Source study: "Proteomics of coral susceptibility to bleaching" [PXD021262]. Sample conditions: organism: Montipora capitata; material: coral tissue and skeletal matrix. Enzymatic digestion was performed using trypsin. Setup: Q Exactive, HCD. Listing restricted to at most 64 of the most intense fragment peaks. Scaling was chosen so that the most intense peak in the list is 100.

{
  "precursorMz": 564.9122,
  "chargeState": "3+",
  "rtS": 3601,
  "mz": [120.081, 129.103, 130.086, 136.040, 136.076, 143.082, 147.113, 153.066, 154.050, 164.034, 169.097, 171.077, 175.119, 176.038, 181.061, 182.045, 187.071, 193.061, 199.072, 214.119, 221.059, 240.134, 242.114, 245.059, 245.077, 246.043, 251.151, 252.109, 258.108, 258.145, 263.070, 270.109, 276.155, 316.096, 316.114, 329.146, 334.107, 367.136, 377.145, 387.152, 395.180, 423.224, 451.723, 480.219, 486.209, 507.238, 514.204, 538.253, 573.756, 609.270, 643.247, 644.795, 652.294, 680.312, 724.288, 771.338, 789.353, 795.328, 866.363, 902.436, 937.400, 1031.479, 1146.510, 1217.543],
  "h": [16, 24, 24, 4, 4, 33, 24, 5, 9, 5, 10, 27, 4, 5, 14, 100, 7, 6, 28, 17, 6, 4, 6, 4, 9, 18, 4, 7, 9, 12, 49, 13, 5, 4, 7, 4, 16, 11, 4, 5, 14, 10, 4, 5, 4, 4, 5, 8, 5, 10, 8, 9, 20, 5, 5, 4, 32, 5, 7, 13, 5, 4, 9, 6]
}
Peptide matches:
- DM(ox)AAAADELHNDFEK | 0.99
PTMs: oxidation on M2
Calculated monoisotopic mass: 1691.7097 Da
Intensity explained: 66%
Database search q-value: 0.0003
Stretches of unproven order: D1-M2
Fragment annotation: 263.070 b_2 | 143.082 int(AA) | 789.353 y_6 | 199.072 b_2-CH4SO | 129.103 y_1-H2O | 147.113 y_1 | 130.086 y_1-NH3 | 652.294 y_5 | 214.119 int(AAA) | 120.081 immonium F | 334.107 b_3 | 395.180 y_6(2+) | 902.436 y_7 | 270.109 b_3-CH4SO | 258.145 y_2-H2O | 367.136 int(HND) | 423.224 y_3 | 609.270 y_10(2+) | 258.108 int(AAD) | 1146.510 y_9 | 644.795 y_11(2+) | 245.077 int(DE) | 538.253 y_4 | 252.109 int(HN) | 187.071 int(AD) | 316.114 int(ADE) | 1217.543 y_10 | 276.155 y_2 | 680.312 y_12(2+) | 387.152 int(AADE) | 573.756 y_9(2+) | 480.219 int(LHND) | 514.204 int(HNDF) | 451.723 y_7(2+) | 245.059 b_2-H2O | 251.151 int(LH) | 329.146 int(AAAD) | 1031.479 y_8 | 377.145 int(NDF) | 316.096 b_3-H2O | 507.238 y_8-H2O(2+) | 771.338 y_6-H2O